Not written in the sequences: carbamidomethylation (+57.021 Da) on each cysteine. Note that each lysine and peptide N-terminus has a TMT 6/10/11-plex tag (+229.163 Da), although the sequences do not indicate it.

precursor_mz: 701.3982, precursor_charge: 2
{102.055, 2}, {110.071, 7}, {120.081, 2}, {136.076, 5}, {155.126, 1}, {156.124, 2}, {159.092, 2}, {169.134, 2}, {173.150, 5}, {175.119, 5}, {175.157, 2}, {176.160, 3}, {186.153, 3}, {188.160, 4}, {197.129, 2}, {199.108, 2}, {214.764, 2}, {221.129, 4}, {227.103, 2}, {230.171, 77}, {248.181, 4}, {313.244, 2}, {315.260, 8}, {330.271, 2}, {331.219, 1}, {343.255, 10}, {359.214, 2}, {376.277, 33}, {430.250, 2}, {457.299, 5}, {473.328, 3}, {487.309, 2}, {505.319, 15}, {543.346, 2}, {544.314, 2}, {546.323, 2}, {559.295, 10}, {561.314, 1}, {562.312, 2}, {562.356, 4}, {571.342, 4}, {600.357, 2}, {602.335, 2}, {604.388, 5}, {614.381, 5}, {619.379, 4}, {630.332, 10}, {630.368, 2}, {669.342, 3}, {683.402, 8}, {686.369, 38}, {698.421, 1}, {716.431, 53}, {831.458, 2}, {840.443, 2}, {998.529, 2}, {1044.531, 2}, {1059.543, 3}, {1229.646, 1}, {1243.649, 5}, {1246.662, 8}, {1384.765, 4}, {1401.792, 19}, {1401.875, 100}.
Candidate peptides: {"LNNDPGWK": "very high"}
Modified residues: only the fixed ones; Monoisotopic mass: 1400.7818 Da; Explained intensity: 51%; Bonds covered: 7 of 7; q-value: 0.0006; Protein match: 5'-3' exoribonuclease 2 (XRN2, Q9H0D6); Position in protein: 182-189; Neutral mass: 1400.782 Da
Annotated peaks: tag ion at 230.171 | y(4) at 716.431 | b(4) at 686.369 | y(1) at 376.277 | parent at 1401.792 | b(1) at 343.255 | a(1) at 315.260 | b(2) at 457.299 | b(3) at 571.342 | y(2) at 562.356 | y(3) at 619.379 | y(7) at 1059.543 | b(4)-NH3 at 669.342 | y(5) at 831.458 | b(6) at 840.443 | immonium W at 159.092 | a(3) at 543.346 | y(4)-H2O at 698.421

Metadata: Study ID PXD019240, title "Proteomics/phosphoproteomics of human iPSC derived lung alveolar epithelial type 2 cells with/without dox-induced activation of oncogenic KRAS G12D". Species sampled: Homo sapiens. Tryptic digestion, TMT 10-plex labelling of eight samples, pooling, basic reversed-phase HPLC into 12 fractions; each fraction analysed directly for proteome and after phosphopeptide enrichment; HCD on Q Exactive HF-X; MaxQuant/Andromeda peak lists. Sample details: strain: iPSC line with NKX2-1 GFP and SFTPC tdTomato reporters; material: iPSC-derived alveolar epithelial type 2 cells; genotype: doxycycline-inducible KRAS G12D in AAVS1; extract: whole proteome; tmt mix: doxycycline vs vehicle. Protease for the digest: trypsin. Mass spectrometer: Q Exactive HF-X. Fragments with a clear isotope pattern were recalculated as singly charged ions.